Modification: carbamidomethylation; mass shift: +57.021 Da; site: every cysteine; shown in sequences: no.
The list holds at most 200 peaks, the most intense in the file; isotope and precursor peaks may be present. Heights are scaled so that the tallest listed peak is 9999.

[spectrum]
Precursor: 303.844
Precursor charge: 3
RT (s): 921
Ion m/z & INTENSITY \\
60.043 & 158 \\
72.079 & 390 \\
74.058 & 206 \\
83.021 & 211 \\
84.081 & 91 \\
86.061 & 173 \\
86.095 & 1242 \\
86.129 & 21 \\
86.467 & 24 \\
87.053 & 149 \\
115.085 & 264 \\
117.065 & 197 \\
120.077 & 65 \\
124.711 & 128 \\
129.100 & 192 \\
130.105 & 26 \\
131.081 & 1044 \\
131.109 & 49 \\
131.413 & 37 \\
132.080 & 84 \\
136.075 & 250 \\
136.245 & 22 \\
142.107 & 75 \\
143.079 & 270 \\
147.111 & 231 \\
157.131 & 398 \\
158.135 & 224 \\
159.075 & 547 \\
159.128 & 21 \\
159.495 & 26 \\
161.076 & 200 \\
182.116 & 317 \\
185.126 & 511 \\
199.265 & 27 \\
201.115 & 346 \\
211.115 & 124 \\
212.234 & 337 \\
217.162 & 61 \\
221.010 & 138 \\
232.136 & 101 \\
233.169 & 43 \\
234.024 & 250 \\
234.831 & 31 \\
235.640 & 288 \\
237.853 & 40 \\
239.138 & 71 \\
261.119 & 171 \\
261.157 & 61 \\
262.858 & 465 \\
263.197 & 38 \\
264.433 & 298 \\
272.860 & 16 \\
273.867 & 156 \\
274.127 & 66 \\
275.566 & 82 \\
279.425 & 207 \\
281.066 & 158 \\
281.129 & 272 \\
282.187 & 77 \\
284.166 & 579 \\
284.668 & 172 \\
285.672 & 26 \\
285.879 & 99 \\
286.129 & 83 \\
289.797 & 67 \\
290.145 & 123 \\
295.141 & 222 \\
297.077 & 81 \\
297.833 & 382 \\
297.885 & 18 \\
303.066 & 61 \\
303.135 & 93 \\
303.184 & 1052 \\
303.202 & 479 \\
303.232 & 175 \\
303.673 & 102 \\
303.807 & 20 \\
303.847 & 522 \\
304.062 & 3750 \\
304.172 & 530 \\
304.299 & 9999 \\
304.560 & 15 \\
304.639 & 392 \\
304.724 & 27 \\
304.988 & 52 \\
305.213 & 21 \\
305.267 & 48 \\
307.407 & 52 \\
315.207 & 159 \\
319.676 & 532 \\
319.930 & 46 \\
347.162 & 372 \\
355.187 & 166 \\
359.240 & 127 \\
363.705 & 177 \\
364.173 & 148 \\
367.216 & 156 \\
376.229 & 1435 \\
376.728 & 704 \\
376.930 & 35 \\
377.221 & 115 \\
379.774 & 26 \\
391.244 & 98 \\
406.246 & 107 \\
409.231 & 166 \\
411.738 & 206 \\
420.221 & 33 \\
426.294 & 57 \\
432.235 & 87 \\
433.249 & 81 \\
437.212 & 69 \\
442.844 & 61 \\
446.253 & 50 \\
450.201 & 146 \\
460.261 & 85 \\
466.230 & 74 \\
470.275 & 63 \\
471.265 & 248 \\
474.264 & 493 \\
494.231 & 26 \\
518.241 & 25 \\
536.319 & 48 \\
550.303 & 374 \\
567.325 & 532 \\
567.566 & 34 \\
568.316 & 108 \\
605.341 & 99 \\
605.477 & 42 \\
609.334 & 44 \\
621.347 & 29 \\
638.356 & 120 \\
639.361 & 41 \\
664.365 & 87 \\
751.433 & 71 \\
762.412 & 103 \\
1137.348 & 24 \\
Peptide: SALAPHVSK, firm
Modified residues: none; Molecular formula: C40H68N12O12; Monoisotopic mass: 908.5080 Da; Explained intensity: 24%; From protein: Uncharacterized protein (L484_019891, W9SHW3); Position in protein: 304-312; Order not shown by the fragments: H6-S8
Interpreted peaks: 376.229 is y7²⁺, 86.095 is immonium L/I, 131.081 is a2, 376.728 is y7²⁺+i, 284.166 is y5²⁺, 159.075 is b2, 567.325 is y5, 72.079 is immonium V, 297.833 is precursor-H2O³⁺, 550.303 is y5-NH3, 235.640 is y4²⁺, 147.111 is y1, 74.058 is y1²⁺, 411.738 is y8²⁺, 129.100 is y1-H2O, 284.668 is y5²⁺+i, 315.207 is y3-H2O, 60.043 is immonium S, 367.216 is y7-H2O²⁺, 638.356 is y6, 84.081 is immonium K-NH3, 751.433 is y7, 470.275 is y4, 639.361 is y6+i, 130.105 is y1-H2O+i

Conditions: Sample species: Morus alba. Sample details: material: suspension culture cells; extract: total protein, phenol extraction, tryptic digest; time: 48 h. The digestion used trypsin. How were the spectra acquired? On 6550 iFunnel Q-TOF LC/MS, using CID.